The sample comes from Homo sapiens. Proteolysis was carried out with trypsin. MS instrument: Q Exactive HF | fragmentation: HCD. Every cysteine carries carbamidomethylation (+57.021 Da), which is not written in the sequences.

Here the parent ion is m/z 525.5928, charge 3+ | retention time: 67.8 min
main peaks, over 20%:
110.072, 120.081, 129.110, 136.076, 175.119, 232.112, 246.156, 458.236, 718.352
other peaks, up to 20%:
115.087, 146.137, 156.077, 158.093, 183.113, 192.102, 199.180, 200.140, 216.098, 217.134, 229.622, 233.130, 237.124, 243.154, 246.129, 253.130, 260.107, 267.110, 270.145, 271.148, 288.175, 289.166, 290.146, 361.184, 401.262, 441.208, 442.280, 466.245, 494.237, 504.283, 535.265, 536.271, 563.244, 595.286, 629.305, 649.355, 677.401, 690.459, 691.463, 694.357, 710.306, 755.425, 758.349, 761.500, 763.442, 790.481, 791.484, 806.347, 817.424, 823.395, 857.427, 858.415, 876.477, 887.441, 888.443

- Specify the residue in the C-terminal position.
  Arginine [R].

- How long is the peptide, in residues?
  The peptide is 13 residues long.

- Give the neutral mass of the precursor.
  Take the m/z, subtract 1.00728, multiply what remains by 3, and you get 1573.757 Da.

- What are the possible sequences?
  YTNLHEVPYPDAR
Certainty: firm
Not ruled out: none

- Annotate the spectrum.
  175.12: y1
246.16: y2
361.18: y3
458.24: y4
229.62: y4^2
718.35: y6
817.42: y7
629.31: b5
758.35: b6
158.09: y1-17
441.21: y4-17
237.12: a2
216.10: TN internal
267.11: HE internal
466.25: TNLH internal
494.24: NLHE internal
110.07: imm. H
136.08: imm. Y